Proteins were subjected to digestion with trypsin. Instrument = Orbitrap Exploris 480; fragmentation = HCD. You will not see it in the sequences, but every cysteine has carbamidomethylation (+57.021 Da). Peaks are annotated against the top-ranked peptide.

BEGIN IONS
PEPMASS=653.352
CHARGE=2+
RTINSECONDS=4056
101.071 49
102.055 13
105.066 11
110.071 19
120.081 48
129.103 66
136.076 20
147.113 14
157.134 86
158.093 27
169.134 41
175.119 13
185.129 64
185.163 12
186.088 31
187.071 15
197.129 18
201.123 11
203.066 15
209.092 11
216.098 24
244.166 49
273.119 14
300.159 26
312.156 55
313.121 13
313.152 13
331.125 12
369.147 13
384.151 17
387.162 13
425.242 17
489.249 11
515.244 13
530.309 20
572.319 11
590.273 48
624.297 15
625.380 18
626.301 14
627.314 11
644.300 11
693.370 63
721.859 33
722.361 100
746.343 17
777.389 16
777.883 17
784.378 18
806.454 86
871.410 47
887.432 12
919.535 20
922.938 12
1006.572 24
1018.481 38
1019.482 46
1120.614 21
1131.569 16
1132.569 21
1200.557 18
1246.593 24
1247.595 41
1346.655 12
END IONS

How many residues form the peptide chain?
Residue count: 12.

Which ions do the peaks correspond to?
175.12 (y1 +R); 530.31 (y5); 693.37 (y6 +Y); 806.45 (y7 +I); 919.54 (y8 +I); 1006.57 (y9 +S); 1120.61 (y10 +N); 186.09 (b2 +NA); 387.16 (b4 +NS); 158.09 (a2); 273.12 (ANS internal); 136.08 (Y immonium)

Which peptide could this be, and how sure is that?
#1 NANSIIYALNGR - 0.99